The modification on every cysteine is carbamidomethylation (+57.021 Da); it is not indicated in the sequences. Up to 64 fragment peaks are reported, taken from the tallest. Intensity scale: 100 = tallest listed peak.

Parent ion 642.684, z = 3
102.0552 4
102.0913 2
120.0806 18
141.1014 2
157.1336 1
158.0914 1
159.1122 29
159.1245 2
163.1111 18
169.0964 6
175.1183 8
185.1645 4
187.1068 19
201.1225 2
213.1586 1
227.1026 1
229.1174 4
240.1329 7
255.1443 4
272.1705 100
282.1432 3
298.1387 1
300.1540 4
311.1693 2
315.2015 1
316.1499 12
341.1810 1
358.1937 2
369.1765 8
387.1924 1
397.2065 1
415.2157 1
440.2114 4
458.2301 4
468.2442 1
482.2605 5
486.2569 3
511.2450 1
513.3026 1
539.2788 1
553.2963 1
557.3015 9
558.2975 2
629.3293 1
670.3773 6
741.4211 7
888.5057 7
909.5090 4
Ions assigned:
y2	272.1705
a2	159.1122
b2	187.1068
immonium F	120.0806
b3	316.1499
b6	557.3015
internal-PAAE	369.1765
y1	175.1183
y8	888.5057
internal-AAP	240.1329
y7	741.4211
y6	670.3773
b2-H2O	169.0964
internal-PAAEL	482.2605
y4	458.2301
internal-IV-CO	185.1645
internal-EVA	300.1540
internal-VE	229.1174
immonium E	102.0552
y2-NH3	255.1443
b5	486.2569
internal-EVA-H2O	282.1432
internal-AAPA	311.1693
internal-VE-CO	201.1225
b5-H2O	468.2442
b4-H2O	397.2065
internal-PAAELF	629.3293
internal-IV	213.1586
b4	415.2157
b6-H2O	539.2788
b3-H2O	298.1387
y3	387.1924
y1-NH3	158.0914
Suggested sequence: SVEVAAPAAELFAIVADPR, almost certain, 99%
Modified residues: none; Molecular formula: C87H140N22O27; Monoisotopic mass: 1925.0258 Da; Share of listed intensity explained: 87%; Bond coverage: 12 of 18; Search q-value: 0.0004; Order not shown by the fragments: S1-V2, P7-L11, I14-V15

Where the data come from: Sample details: organism: Mycobacterium smegmatis; material: cell lysate immunoprecipitate; treatment: anti-FLAG pull-down; time: 12 h growth. The proteins had been digested by trypsin. The instrument was orbitrap, and the fragmentation method was HCD.